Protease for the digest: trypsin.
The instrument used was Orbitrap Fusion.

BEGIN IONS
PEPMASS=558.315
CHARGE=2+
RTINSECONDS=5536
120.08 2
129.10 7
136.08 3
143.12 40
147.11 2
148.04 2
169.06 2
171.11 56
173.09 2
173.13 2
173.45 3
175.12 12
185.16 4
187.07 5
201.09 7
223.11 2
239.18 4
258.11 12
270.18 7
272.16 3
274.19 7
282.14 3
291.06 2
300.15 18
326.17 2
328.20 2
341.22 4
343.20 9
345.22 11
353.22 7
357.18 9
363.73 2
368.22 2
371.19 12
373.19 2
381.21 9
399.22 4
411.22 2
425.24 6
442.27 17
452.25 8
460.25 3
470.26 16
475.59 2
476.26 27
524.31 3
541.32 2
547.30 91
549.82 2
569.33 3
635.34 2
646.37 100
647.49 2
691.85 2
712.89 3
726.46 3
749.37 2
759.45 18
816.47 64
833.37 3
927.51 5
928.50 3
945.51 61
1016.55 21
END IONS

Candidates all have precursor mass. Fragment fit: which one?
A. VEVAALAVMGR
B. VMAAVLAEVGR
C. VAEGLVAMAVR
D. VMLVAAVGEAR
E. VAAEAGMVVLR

It's C: VAEGLVAMAVR.

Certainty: near certain
Peak annotations: a2+ at 143.12; internal EG-H2O at 169.06; b2+ at 171.11; internal AE-CO at 173.09; y1+ at 175.12; internal EG at 187.07; internal AE at 201.09; internal AEG at 258.11; internal GLV at 270.18; a3+ at 272.16; y2+ at 274.19; b3-H2O+ at 282.14; b3+ at 300.15; y3-NH3+ at 328.20; internal GLVA at 341.22; y3+ at 345.22; b4+ at 357.18; internal AEGL at 371.19; internal VAMA at 373.19; internal EGLV at 399.22; a5+ at 442.27; b5-H2O+ at 452.25; b5+ at 470.26; y4+ at 476.26; y5+ at 547.30; b6+ at 569.33; y6+ at 646.37; y7+ at 759.45; y8+ at 816.47; y9-H2O+ at 927.51; y9-NH3+ at 928.50; y9+ at 945.51; y10+ at 1016.55